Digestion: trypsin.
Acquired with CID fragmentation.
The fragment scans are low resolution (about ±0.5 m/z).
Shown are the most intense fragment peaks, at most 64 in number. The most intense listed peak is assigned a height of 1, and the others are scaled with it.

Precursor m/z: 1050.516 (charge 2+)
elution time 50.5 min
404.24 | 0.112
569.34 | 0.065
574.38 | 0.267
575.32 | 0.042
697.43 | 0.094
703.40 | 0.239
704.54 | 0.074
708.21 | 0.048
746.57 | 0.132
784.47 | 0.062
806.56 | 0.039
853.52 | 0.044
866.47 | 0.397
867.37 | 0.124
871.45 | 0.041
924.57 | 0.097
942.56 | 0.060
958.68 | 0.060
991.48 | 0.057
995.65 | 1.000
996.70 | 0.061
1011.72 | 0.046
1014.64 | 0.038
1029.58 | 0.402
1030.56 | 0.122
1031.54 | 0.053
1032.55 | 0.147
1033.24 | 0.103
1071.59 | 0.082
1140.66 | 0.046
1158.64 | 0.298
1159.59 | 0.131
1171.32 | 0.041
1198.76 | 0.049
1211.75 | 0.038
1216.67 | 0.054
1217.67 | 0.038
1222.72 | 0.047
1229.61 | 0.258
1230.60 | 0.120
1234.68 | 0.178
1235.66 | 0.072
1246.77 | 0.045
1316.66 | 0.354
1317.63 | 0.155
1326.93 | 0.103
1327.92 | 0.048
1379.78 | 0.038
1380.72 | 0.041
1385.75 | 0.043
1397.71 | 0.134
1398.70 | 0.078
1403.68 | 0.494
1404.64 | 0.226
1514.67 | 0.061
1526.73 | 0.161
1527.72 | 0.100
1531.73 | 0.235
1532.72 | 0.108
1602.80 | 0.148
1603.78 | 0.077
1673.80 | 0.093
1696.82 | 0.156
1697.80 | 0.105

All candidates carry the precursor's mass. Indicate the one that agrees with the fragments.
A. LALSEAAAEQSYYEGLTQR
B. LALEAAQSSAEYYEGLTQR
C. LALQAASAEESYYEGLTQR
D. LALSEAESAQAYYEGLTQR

B (LALEAAQSSAEYYEGLTQR). Matches among the b and y ions: 11 for A, 23 for B, 13 for C and 11 for D.

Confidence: 99%
Peaks accounted for: 404.24 is y3, 574.38 is y5, 703.40 is y6, 866.47 is y7, 1029.58 is y8, 1158.64 is y9, 1229.61 is y10, 1316.66 is y11, 1403.68 is y12, 1531.73 is y13, 1602.80 is y14, 1673.80 is y15, 958.68 is y17(2+), 569.34 is b6, 697.43 is b7, 784.47 is b8, 871.45 is b9, 942.56 is b10, 1071.59 is b11, 1234.68 is b12, 1397.71 is b13, 1526.73 is b14, 1696.82 is b16, 1140.66 is y9-H2O, 1211.75 is y10-H2O, 1385.75 is y12-H2O, 1514.67 is y13-NH3, 853.52 is b9-H2O, 924.57 is b10-H2O, 1216.67 is b12-H2O, 1379.78 is b13-H2O, 1380.72 is b13-NH3, 575.32 is y5+i, 704.54 is y6+i, 867.37 is y7+i, 1030.56 is y8+i, 1159.59 is y9+i, 1230.60 is y10+i, 1235.66 is b12+i, 1317.63 is y11+i, 1398.70 is b13+i, 1404.64 is y12+i, 1527.72 is b14+i, 1532.72 is y13+i, 1603.78 is y14+i, 1697.80 is b16+i